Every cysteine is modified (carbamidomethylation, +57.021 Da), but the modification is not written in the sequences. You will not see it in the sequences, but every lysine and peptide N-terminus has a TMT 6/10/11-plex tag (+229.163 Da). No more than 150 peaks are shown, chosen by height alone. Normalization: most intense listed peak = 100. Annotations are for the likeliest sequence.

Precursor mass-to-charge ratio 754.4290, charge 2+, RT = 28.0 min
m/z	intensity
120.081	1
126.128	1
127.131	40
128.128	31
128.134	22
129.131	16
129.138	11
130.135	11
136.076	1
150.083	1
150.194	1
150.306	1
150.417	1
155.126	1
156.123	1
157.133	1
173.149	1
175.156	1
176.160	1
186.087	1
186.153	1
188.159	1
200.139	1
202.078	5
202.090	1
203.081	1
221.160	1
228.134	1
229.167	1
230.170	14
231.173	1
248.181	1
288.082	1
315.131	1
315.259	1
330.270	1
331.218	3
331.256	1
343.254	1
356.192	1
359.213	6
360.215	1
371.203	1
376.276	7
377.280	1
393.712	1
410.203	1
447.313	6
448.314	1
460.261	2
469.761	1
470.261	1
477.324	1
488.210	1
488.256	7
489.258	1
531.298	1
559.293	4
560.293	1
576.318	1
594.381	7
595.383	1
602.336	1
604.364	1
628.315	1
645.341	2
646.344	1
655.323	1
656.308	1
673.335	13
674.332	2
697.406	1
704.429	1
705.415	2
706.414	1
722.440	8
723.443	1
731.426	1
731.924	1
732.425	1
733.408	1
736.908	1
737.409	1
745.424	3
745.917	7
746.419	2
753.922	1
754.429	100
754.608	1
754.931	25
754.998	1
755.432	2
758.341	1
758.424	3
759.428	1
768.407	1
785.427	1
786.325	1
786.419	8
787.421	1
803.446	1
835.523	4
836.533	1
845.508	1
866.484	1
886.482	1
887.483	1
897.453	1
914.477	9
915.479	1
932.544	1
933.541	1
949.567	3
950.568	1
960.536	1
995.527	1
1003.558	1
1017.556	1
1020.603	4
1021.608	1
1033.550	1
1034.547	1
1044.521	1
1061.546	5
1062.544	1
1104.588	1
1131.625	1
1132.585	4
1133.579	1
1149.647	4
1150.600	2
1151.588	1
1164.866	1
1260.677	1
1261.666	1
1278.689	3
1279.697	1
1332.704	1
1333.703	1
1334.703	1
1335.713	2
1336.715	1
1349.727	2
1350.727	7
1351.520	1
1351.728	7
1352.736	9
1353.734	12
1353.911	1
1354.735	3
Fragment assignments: 376.276 (y1), 447.313 (y2), 594.381 (y3), 722.440 (y4), 835.523 (y5), 949.567 (y6), 1020.603 (y7), 1149.647 (y8), 359.213 (b1), 488.256 (b2), 559.293 (b3), 673.335 (b4), 786.419 (b5), 914.477 (b6), 1061.546 (b7), 1132.585 (b8), 704.429 (y4-H2O), 705.415 (y4-NH3), 932.544 (y6-NH3), 655.323 (b4-H2O), 656.308 (b4-NH3), 768.407 (b5-H2O), 897.453 (b6-NH3), 1044.521 (b7-NH3), 331.218 (a1), 460.261 (a2), 531.298 (a3), 645.341 (a4), 758.424 (a5), 886.482 (a6), 1033.550 (a7), 1104.588 (a8), 745.424 (parent-H2O++), 745.917 (parent-NH3++), 754.429 (parent++), 186.087 (internal-AN), 200.139 (internal-NI-CO), 228.134 (internal-NI), 315.131 (internal-EAN), 356.192 (internal-NIQ), 120.081 (immonium F), 230.170 (intact tag), 126.128 (reporter ion), 127.131 (reporter ion), 128.128 (reporter ion), 128.134 (reporter ion), 129.131 (reporter ion), 129.138 (reporter ion), 130.135 (reporter ion), 231.173 (intact tag M+1), 360.215 (b1 M+1), 377.280 (y1 M+1), 448.314 (y2 M+1), 489.258 (b2 M+1), 560.293 (b3 M+1), 595.383 (y3 M+1), 646.344 (a4 M+1), 674.332 (b4 M+1), 706.414 (y4-NH3 M+1), 723.443 (y4 M+1), 746.419 (parent-NH3++ M+1), 754.931 (parent++ M+1), 755.432 (parent++ M+2), 759.428 (a5 M+1), 787.421 (b5 M+1), 836.533 (y5 M+1), 887.483 (a6 M+1), 915.479 (b6 M+1), 933.541 (y6-NH3 M+1), 950.568 (y6 M+1), 1021.608 (y7 M+1), 1034.547 (a7 M+1), 1062.544 (b7 M+1), 1133.579 (b8 M+1)
Potential peptides:
- EEANIQFAK - firm, 99%
Mods: only the fixed ones | Monoisotopic mass: 1506.8448 Da | Mass error: -0.9 ppm | Share of listed intensity explained: 84% | Backbone bonds with an ion: 8 of 8 | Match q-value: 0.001 | Stretches of unproven order: none

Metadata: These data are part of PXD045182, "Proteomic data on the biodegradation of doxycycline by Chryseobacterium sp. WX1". The material is from Chryseobacterium sp. P567. Sample details: strain: WX1; material: cells; time: 24 h; medium: doxycycline degradation medium. Digestion was done with trypsin. Tandem mass spectra were obtained on Orbitrap Exploris 480 by means of HCD fragmentation.